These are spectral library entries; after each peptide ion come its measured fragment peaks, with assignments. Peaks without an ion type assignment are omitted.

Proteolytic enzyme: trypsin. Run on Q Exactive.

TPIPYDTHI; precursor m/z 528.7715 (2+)
- 171.11 (100.0) "a2",
- 199.11 (95.4) "b2",
- 745.35 (90.8) "y6",
- 269.16 (90.5) "y2",
- 183.15 (71.9) "internal-PI-CO",
- 614.26 (49.4) "internal-PYDTH",
- 239.11 (48.2) "internal-TH",
- 136.08 (38.3) "imm(Y)",
- 370.21 (34.5) "y3",
- 373.18 (25.0) "y6^2+",
- 376.15 (23.8) "internal-PYD",
- 727.34 (22.5) "y6-H2O",
- 477.20 (20.5) "internal-PYDT",
- 312.19 (19.8) "b3",
- 485.23 (17.5) "y4",
- 294.18 (17.4) "b3-H2O",
- 211.14 (15.7) "internal-PI",
- 648.29 (13.1) "y5",
- 181.10 (12.2) "b2-H2O",
- 251.15 (11.1) "y2-H2O"
Confidence in the match: secure, 99%

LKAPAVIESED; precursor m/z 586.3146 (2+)
- 245.08 (100.0) "y2-H2O",
- 580.38 (62.3) "b6",
- 134.04 (43.6) "y1",
- 242.19 (26.5) "b2",
- 693.47 (21.4) "b7",
- 313.22 (21.0) "b3",
- 350.12 (17.7) "y3",
- 332.11 (16.3) "y3-H2O",
- 263.09 (11.5) "y2"
Confidence in the match: secure, 99%

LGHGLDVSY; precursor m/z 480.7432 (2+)
- 182.08 (100.0) "y1",
- 136.08 (81.0) "imm(Y)",
- 269.11 (38.0) "y2",
- 593.30 (37.9) "b6",
- 110.07 (27.5) "imm(H)",
- 423.20 (17.2) "internal-HGLD",
- 365.19 (16.2) "b4"
Confidence in the match: secure, 99%